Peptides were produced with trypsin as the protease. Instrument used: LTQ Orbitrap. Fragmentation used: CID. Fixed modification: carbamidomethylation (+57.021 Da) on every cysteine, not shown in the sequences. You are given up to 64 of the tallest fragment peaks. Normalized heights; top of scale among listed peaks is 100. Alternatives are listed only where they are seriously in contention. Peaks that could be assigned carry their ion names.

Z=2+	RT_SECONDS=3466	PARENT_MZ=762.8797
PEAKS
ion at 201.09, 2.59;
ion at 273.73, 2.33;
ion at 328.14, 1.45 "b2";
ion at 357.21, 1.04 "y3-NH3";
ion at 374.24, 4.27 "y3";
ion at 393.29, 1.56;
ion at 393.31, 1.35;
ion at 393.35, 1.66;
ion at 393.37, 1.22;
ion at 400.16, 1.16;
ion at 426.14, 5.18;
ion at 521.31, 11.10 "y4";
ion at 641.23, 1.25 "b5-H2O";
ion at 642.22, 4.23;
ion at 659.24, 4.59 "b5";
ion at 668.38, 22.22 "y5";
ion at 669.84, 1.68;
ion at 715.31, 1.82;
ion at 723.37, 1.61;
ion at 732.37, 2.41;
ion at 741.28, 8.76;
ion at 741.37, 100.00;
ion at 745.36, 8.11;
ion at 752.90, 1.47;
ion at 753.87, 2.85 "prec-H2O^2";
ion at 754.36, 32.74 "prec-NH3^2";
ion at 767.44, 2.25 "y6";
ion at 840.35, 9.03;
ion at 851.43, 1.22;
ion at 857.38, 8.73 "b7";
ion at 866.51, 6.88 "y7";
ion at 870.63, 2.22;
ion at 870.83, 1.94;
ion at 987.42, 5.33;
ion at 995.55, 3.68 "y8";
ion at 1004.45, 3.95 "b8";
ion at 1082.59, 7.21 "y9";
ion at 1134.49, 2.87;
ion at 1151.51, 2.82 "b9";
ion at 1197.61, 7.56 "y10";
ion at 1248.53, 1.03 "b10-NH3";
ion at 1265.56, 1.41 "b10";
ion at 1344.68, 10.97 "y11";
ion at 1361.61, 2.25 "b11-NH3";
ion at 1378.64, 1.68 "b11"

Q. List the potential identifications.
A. [+43.0058]-HFDSEVVFFNIK [probable, 85%]

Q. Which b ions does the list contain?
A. b2, b5, b7, b8, b9, b10 and b11.

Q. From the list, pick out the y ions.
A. y3, y4, y5, y6, y7, y8, y9, y10 and y11.

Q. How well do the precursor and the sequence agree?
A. Theory gives m/z 762.8777; the error is then +2.6 ppm.

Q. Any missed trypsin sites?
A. Zero missed sites.